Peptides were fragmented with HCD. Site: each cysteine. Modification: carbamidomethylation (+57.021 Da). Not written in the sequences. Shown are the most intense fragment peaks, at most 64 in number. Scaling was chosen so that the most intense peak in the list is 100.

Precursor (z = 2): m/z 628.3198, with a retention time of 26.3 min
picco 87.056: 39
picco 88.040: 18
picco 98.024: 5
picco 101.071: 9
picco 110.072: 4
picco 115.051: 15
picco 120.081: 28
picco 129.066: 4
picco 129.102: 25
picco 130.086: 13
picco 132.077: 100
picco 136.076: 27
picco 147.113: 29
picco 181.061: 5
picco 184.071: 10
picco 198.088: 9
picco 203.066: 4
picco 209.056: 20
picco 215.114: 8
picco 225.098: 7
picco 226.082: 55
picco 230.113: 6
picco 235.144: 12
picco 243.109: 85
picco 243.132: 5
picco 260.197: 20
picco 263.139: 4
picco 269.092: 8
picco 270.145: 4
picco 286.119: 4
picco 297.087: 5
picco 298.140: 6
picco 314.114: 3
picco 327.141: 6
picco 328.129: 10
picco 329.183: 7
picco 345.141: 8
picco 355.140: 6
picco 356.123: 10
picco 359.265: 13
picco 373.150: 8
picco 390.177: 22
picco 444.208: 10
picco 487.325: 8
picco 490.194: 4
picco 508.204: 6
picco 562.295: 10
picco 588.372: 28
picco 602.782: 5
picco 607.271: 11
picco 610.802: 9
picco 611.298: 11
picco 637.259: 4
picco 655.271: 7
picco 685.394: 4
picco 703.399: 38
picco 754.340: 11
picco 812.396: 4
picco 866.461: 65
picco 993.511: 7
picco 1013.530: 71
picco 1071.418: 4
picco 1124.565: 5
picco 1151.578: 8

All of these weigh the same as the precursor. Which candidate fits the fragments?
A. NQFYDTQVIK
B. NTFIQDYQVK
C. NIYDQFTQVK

Pick A, NQFYDTQVIK. Per candidate, the matched b and y ions number 10 for A, 1 for B and 1 for C.

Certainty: confident
Peak annotations:
87.056,a(1)
88.040,imm(D)
101.071,imm(Q)
120.081,imm(F)
129.102,y(1)-H2O
130.086,y(1)-NH3
136.076,imm(Y)
147.113,y(1)
215.114,a(2)
225.098,b(2)-H2O
226.082,b(2)-NH3
230.113,int. TQ
243.109,b(2)
260.197,y(2)
329.183,int. TQV
345.141,int. DTQ
359.265,y(3)
373.150,b(3)-NH3
390.177,b(3)
444.208,int. DTQV
487.325,y(4)
508.204,int. YDTQ
562.295,y(9)-H2O²⁺
588.372,y(5)
685.394,y(6)-H2O
703.399,y(6)
866.461,y(7)
1013.530,y(8)
1124.565,y(9)-NH3